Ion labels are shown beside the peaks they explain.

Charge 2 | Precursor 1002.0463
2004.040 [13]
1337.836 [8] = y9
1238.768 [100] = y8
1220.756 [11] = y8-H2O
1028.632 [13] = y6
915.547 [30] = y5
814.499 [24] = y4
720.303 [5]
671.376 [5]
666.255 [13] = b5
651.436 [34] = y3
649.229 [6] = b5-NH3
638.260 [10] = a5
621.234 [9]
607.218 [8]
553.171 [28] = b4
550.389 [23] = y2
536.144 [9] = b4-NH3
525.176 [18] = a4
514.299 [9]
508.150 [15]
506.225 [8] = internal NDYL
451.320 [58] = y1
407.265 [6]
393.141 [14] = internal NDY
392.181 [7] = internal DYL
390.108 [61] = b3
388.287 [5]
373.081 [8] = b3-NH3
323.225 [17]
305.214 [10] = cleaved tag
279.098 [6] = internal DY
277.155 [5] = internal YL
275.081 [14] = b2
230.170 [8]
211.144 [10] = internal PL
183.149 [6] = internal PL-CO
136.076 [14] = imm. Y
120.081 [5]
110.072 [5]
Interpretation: C(+57.02)NDYLVPLLTYTVK(+304.21) [0.99]
Modifications: carbamidomethylation on C1 and a TMTpro tag on K14
Calculated monoisotopic mass: 2002.0770 Da
Mass error: +0.5 ppm
Bonds covered: 11 of 13
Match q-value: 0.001
Stretches of unproven order: C1-N2, P7-L8

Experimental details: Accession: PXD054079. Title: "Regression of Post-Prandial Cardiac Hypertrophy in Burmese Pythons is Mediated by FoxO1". Organism of origin: Python bivittatus. enzyme=trypsin. Spectra were acquired on Q Exactive HF-X. Multiply charged fragments may be listed at their singly charged m/z, since the data were charge-deconvoluted.